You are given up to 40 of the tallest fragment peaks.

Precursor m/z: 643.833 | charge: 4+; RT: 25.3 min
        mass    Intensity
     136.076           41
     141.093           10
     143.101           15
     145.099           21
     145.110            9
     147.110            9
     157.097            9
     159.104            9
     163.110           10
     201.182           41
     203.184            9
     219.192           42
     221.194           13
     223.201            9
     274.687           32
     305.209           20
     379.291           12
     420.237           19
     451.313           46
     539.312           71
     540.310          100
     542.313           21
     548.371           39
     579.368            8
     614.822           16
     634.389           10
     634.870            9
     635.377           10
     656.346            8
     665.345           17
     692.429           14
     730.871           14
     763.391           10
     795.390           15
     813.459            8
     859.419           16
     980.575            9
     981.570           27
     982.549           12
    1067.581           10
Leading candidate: (itraq8)-K(itraq8)NM(ox)DDTMEQYGSPK(itraq8)
Conf.: 99%
Elemental formula: C88[13C]21H178N27[15N]3O36S2
Matched intensity: 38%
Bonds covered: 8 of 13
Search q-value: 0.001
Neutral mass: 2571.303 Da
Order not shown by the fragments: K1-D5, G11-S12
Ions assigned:
136.08 → Imm-Y
274.69 → y_2++
305.21 → whole tag
451.31 → y_1+
548.37 → y_2+
614.82 → b_5++
656.35 → b_6-H2O++
665.35 → b_6++
692.43 → y_4+
730.87 → b_7++
795.39 → b_8++
859.42 → b_9++
980.58 → b_3-H2O+
981.57 → b_3-NH3+

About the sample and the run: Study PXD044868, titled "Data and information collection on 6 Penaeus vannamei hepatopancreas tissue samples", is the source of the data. Sample species: Penaeus vannamei. The sample: material: hepatopancreas; treatment: white spot syndrome virus infection; time: 12 h post infection. Protease for the digest: trypsin. Spectra from Q Exactive HF.